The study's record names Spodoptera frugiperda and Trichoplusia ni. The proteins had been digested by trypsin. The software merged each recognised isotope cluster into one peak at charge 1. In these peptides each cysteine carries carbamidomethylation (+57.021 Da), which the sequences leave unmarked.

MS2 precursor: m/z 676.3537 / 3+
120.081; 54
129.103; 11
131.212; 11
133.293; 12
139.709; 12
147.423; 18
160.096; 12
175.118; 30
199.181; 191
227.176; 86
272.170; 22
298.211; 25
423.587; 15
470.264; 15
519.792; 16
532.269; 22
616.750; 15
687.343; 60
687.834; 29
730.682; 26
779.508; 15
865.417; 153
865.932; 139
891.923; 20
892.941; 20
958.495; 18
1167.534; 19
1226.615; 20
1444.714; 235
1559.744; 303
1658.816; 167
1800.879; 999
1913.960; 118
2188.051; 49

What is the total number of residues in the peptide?
Residue count: 18.

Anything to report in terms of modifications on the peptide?
No reportable modification.

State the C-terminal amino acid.
That is arginine (R).

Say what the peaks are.
175.118 y1; 272.170 y2; 532.269 y9²⁺; 1226.615 y10; 687.343 y11²⁺; 1444.714 y12; 1559.744 y13; 1658.816 y14; 865.417 y15²⁺; 1800.879 y16; 1913.960 y17; 227.176 b2; 298.211 b3; 891.923 y16-H2O²⁺; 199.181 a2; 120.081 imm(F)

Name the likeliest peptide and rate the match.
LLAAVDAFYASPNHERPR (prob. 99%)

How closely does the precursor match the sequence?
The calculated m/z equals 676.3534; accordingly, the error equals +0.4 ppm.

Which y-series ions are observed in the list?
y1, y2, y9, y10, y11, y12, y13, y14, y15, y16 and y17.

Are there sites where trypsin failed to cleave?
No missed cleavages.

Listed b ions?
b2 and b3.